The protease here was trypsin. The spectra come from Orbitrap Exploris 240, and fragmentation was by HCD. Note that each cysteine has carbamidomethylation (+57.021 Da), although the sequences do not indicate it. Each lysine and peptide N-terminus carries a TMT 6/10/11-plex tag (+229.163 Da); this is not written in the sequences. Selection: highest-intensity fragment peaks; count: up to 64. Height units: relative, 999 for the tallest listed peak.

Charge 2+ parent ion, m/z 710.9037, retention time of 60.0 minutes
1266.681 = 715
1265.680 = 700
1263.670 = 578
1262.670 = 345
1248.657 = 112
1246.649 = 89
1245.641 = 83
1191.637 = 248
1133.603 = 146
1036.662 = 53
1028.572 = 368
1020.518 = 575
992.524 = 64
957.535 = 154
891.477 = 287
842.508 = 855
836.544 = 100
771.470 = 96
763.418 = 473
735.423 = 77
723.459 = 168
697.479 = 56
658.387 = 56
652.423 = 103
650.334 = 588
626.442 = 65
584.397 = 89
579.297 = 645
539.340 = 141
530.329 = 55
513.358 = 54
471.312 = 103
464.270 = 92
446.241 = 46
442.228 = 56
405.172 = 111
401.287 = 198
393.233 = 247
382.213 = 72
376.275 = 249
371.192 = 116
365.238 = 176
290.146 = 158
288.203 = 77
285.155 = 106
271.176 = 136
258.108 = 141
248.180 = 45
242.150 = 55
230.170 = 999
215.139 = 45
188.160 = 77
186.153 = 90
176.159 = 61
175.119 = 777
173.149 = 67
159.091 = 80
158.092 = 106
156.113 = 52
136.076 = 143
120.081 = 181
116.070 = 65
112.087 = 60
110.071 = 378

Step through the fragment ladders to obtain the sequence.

The precursor ion at m/z 710.9037 carries charge 2+, so its neutral mass is 1419.793 Da.

Reading the y ions from the C-terminus, with water plus a proton (19.018) as the start:
y1 175.119: +156.101 = R
y2 288.203: +113.084 = L/I
y3 401.287: +113.084 = L/I
y4 530.329: +129.042 = E
y5 658.387: +128.058 = Q
y6 771.470: +113.083 = L/I
y7 842.508: +71.038 = A
y8 957.535: +115.027 = D
y9 1028.572: +71.037 = A
Delta mass, final y ion to intact peptide (MH+): 392.23 = Y with the terminal +229.16

b-ion ladder, read starting at the N-terminus, from a single proton (1.007):
b1 393.233: +392.226 = Y with the terminal +229.16
b2 464.270: +71.037 = A
b3 579.297: +115.027 = D
b4 650.334: +71.037 = A
b5 763.418: +113.084 = L/I
b6 891.477: +128.059 = Q
b7 1020.518: +129.041 = E
b8 1133.603: +113.085 = L/I
End of the b ladder to MH+ - H2O: 269.19 = a gap that may be L/I + R (this step gives no order)

It matches YADALQEIIR, which is 1419.792 Da by calculation. Caveat: nothing in these steps tells L from I.

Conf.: 0.99
Identified fragments:
175.119: y1
288.203: y2
401.287: y3
530.329: y4
658.387: y5
771.470: y6
842.508: y7
957.535: y8
1028.572: y9
393.233: b1
464.270: b2
579.297: b3
650.334: b4
763.418: b5
891.477: b6
1020.518: b7
1133.603: b8
158.092: y1-NH3
271.176: y2-NH3
365.238: a1
735.423: a5
992.524: a7
242.150: int. LQ
258.108: int. QE
371.192: int. LQE
442.228: int. ALQE
112.087: imm R-NH3
136.076: imm Y
230.170: whole tag